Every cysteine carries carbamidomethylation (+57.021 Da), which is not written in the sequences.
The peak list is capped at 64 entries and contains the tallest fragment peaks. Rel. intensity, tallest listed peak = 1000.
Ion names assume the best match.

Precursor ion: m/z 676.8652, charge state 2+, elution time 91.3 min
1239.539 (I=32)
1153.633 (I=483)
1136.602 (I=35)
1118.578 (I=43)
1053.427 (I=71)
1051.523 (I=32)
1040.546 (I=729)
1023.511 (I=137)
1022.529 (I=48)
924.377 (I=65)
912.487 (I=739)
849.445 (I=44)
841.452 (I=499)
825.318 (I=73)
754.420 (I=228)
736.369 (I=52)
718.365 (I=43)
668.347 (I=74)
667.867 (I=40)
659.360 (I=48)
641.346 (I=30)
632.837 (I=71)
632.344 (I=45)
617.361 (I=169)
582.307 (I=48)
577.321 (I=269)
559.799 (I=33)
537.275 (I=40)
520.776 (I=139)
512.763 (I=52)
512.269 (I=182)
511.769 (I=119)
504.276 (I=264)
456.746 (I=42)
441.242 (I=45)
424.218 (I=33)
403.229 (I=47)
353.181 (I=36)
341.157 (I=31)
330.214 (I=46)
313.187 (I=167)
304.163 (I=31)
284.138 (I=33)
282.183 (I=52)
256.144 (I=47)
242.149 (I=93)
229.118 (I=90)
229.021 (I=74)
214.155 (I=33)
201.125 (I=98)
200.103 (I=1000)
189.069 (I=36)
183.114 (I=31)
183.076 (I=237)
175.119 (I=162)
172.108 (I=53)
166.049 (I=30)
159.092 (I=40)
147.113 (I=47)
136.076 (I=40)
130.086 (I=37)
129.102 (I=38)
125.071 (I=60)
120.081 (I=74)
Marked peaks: a2 = 172.108, y1 = 175.119, b2-NH3 = 183.076, internal TV-H2O = 183.114, b2 = 200.103, internal TV = 201.125, internal QI-CO = 214.155, internal VE = 229.118, internal QI = 242.149, y2 = 304.163, b3 = 313.187, y3 = 403.229, b4-NH3 = 424.218, b4 = 441.242, y8^2+ = 456.746, y4 = 504.276, y9-H2O^2+ = 511.769, y9-NH3^2+ = 512.269, y9^2+ = 520.776, y10^2+ = 577.321, y5 = 617.361, y11-H2O^2+ = 632.344, y11-NH3^2+ = 632.837, y11^2+ = 641.346, p-H2O^2+ = 667.867, p-NH3^2+ = 668.347, b7-H2O = 718.365, b7 = 736.369, y6 = 754.420, y7 = 841.452, y8 = 912.487, y9-H2O = 1022.529, y9-NH3 = 1023.511, y9 = 1040.546, y10-NH3 = 1136.602, y10 = 1153.633
Candidate peptides:
* AQIQASHITVER [very strong, 99%]
Precursor mass error: -3.7 ppm
Explained intensity: 83%
Bond coverage: 11 of 11
Source protein: Neurofilament medium polypeptide (NEFM, P07197)
Protein positions: 247-258
Taxon: Homo sapiens

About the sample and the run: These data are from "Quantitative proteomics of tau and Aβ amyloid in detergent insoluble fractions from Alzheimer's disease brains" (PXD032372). Taxonomy: Homo sapiens. Sample conditions: material: frontal cortex; clinical group: Alzheimer's disease. The proteins had been digested by trypsin. The mass spectrometer used was Orbitrap Eclipse, with HCD as the fragmentation method.